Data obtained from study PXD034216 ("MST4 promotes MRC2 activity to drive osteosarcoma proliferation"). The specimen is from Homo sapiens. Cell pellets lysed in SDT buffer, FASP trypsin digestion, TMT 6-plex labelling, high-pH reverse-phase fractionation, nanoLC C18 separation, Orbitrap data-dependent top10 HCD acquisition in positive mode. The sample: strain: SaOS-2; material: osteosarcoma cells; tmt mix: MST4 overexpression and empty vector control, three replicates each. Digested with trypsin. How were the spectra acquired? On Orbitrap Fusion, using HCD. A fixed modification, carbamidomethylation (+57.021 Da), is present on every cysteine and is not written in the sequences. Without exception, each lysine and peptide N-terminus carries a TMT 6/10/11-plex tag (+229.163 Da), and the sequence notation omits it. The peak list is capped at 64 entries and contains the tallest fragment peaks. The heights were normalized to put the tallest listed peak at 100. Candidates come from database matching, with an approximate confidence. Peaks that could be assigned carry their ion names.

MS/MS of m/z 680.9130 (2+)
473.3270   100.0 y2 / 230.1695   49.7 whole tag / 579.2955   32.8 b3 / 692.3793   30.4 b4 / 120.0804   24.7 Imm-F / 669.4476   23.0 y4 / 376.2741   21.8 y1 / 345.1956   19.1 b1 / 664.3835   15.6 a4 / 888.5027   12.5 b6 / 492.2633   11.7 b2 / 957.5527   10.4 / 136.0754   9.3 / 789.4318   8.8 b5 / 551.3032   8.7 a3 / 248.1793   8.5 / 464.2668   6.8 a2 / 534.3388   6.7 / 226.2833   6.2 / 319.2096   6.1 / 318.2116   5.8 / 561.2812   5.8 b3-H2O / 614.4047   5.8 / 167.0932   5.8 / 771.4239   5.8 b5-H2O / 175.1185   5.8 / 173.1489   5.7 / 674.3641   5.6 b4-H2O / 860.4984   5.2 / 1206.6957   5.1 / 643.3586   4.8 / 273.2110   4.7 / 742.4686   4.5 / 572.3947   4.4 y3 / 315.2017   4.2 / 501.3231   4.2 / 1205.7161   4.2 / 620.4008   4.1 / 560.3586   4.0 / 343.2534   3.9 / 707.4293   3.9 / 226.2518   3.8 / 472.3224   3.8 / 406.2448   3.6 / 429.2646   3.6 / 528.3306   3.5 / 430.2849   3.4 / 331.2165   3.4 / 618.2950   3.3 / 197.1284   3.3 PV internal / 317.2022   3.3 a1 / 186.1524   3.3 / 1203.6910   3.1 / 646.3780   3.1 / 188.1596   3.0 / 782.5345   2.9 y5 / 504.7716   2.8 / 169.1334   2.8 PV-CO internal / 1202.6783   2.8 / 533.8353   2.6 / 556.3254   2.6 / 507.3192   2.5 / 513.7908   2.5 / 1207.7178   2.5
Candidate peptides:
#1 DFSLPVPK: 0.99
Modified residues: only the fixed ones
Monoisotopic mass: 1359.8168 Da
Explained intensity: 68%
Backbone bonds with an ion: 7 of 7
Protein match: Histone-lysine N-methyltransferase SETD1A (SETD1A, O15047)
Taxon: Homo sapiens
Measured neutral mass: 1359.811 Da
Residues the ladder does not order: none